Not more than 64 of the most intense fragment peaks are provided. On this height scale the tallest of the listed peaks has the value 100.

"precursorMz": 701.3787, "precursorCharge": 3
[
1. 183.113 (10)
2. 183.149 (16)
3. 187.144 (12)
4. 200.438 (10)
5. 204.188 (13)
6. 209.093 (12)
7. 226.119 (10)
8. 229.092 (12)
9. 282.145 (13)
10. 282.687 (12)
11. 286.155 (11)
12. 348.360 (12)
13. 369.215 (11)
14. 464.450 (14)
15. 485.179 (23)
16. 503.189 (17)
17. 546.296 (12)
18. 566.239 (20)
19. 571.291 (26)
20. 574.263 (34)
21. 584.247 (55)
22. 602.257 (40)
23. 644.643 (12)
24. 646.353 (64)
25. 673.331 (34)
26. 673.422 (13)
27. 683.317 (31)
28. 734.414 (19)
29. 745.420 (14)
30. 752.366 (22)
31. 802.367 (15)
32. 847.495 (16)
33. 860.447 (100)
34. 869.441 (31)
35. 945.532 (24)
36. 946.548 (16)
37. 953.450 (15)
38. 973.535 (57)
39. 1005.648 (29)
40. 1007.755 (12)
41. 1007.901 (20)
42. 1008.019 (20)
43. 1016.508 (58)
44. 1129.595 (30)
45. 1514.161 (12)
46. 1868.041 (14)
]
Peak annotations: 646.35 y6; 745.42 y7 +V; 860.45 y8 +D; 973.54 y9 +L; 869.44 b8; 1016.51 b9 +F; 1129.60 b10 +L; 209.09 b2-H2O; 752.37 b7-H2O; 282.15 PPS internal; 546.30 PSVYV internal
Proposed peptides:
  EPPPSVYVFLLDVSQNAVK (90%)
Molecular formula: C98H152N22O29
Matched intensity: 38%
Bond coverage: 6 of 18
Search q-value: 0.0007
Precursor neutral mass: 2101.114 Da
Order taken from the database: E1-V8, S14-K19

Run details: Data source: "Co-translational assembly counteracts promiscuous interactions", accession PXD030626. Material from Saccharomyces cerevisiae was analysed. Experimental condition: material: affinity pull-down eluate. Enzyme: trypsin. Acquired on Orbitrap Fusion Lumos. Multiply charged fragments may be listed at their singly charged m/z, since the data were charge-deconvoluted.